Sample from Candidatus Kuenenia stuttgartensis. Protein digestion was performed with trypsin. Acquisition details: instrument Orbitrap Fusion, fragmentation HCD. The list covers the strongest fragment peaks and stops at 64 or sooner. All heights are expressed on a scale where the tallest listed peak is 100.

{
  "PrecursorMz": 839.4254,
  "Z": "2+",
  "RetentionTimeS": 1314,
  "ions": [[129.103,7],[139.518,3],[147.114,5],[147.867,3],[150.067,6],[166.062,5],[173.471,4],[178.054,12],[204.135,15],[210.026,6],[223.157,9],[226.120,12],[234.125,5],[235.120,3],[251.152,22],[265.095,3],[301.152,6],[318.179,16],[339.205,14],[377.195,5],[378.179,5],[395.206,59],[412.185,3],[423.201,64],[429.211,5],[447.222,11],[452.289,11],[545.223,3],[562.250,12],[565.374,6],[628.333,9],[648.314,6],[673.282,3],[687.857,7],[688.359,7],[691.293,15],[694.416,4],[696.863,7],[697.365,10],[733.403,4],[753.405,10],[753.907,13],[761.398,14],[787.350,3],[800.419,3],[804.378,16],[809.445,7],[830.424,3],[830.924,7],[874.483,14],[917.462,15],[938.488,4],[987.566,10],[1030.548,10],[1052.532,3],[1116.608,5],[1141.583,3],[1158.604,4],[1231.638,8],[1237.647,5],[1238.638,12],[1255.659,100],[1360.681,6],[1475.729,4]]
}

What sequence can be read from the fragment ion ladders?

The neutral mass is 1676.836 Da for the 2+ precursor at m/z 839.4254.

We read the y series from the C-terminus, starting from water plus a proton (19.018):
y1 147.114: +128.096 = K
y2 204.135: +57.021 = G
y3 318.179: +114.044 = N
y4 447.222: +129.043 = E
y5 562.250: +115.028 = D
y6 691.293: +129.043 = E
y7 804.378: +113.085 = L/I
y8 917.462: +113.084 = L/I
y9 1030.548: +113.086 = L/I
y10 1158.604: +128.056 = Q
y11 1255.659: +97.055 = P
From the last y ion up to MH+: 422.18 = an open gap

In the b series, reading runs from the N-terminus and begins at a proton (1.007):
b 423.201: +422.194 = an open gap
b 648.314: +225.113 = a gap that fits P + Q (order open)
b 761.398: +113.084 = L/I
b 874.483: +113.085 = L/I
b 987.566: +113.083 = L/I
b 1116.608: +129.042 = E
b 1231.638: +115.030 = D
b 1360.681: +129.043 = E
Beyond the last b ion, up to the whole peptide (MH+, less water): 299.15 = a gap that fits L/I + W (order open)

From these steps alone: (422.194 Da)PQLLLEDENGK. Read L as L or I.

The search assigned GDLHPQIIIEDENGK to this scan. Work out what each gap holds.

422.194 Da is GDLH, whose residues add up to 422.191.
Calculated mass 1676.837 Da; observed 1676.836 Da.

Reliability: confident
Fragment assignments: 129.103 y1-H2O, 147.114 y1, 204.135 y2, 223.157 LH-CO internal, 226.120 PQ internal, 235.120 HP internal, 251.152 LH internal, 301.152 y3-NH3, 318.179 y3, 339.205 PQI internal, 395.206 a4, 423.201 b4, 429.211 y4-H2O, 447.222 y4, 452.289 PQII internal, 545.223 y5-NH3, 562.250 y5, 565.374 PQIII internal, 628.333 y11^2, 648.314 b6, 673.282 y6-H2O, 687.857 y12-H2O^2, 688.359 y12-H2O^2 isotope, 691.293 y6, 694.416 PQIIIE internal, 696.863 y12^2, 697.365 y12^2 isotope, 733.403 a7, 753.405 y13^2, 753.907 y13^2 isotope, 761.398 b7, 787.350 y7-NH3, 804.378 y7, 830.424 precursor-H2O^2, 830.924 precursor-NH3^2, 874.483 b8, 917.462 y8, 987.566 b9, 1030.548 y9, 1116.608 b10, 1141.583 y10-NH3, 1158.604 y10, 1231.638 b11, 1237.647 y11-H2O, 1238.638 y11-NH3, 1255.659 y11, 1360.681 b12